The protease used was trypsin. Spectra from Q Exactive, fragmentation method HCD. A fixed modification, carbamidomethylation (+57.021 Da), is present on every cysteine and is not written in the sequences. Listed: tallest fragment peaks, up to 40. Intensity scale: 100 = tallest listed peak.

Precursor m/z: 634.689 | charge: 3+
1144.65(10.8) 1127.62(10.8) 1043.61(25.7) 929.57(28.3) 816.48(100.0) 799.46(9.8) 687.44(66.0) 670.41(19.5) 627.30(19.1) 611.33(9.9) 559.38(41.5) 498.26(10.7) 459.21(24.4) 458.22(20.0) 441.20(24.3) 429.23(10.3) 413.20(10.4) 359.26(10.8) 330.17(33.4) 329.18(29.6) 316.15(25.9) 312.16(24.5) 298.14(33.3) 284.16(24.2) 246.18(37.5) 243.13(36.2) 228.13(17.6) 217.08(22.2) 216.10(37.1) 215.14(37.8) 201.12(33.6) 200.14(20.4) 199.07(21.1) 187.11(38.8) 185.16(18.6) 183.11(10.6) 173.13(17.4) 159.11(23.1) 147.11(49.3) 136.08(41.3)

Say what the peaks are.
147.11	y(1) +K
246.18	y(2) +V
359.26	y(3) +I
559.38	y(5) +SL
687.44	y(6) +Q
816.48	y(7) +E
929.57	y(8) +L
1043.61	y(9) +N
1144.65	y(10) +T
187.11	b(2) +VS
316.15	b(3) +E
429.23	b(4) +L
670.41	y(6)-NH3
799.46	y(7)-NH3
1127.62	y(10)-NH3
298.14	b(3)-H2O
627.30	b(6)-H2O
159.11	a(2)
173.13	int(SI-CO)
183.11	int(SI-H2O)
199.07	int(SE-H2O)
200.14	int(NL-CO)
201.12	int(SI)
215.14	int(IT)
216.10	int(TN)
217.08	int(SE)
228.13	int(NL)
243.13	int(EL)
312.16	int(SEL-H2O)
329.18	int(ITN)
330.17	int(SEL)
458.22	int(TNLE)
459.21	int(SELE)

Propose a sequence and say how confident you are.
VSELESITNLEQSLIVK (almost certain, 99%)

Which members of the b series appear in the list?
b2, b3 and b4.